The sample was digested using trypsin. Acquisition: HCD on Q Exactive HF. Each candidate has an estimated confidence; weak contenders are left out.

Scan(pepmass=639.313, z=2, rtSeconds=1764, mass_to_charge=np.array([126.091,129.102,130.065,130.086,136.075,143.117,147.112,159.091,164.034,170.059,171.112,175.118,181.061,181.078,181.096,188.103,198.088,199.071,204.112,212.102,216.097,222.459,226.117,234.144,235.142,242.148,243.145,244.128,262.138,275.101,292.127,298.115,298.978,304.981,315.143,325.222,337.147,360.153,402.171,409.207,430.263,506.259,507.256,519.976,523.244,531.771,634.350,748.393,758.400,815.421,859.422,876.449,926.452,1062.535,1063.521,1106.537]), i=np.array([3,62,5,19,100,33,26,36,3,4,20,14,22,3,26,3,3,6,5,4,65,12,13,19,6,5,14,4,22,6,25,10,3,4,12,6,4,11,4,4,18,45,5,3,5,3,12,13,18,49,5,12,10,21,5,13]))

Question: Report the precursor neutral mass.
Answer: 1276.611 Da = 2 × (m/z − 1.00728).

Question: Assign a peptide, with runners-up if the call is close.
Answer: SQWQNKPFDK, 99%

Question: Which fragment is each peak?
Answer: 147.11 is y1, 262.14 is y2, 409.21 is y3, 506.26 is y4, 634.35 is y5, 748.39 is y6, 876.45 is y7, 1062.54 is y8, 531.77 is y8^2, 216.10 is b2, 402.17 is b3, 129.10 is y1-H2O, 130.09 is y1-NH3, 244.13 is y2-H2O, 859.42 is y7-NH3, 198.09 is b2-H2O, 199.07 is b2-NH3, 188.10 is a2, 360.15 is internal-PFD, 159.09 is immonium W

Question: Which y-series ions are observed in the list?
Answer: y1, y2, y3, y4, y5, y6, y7 and y8.

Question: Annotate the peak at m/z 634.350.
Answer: That's y5 at m/z 634.350, in other words the last 5 residues (KPFDK), charge 1+.

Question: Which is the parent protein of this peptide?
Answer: KAT8 regulatory NSL complex subunit 1 (Kansl1, Q80TG1), residues 682 to 691.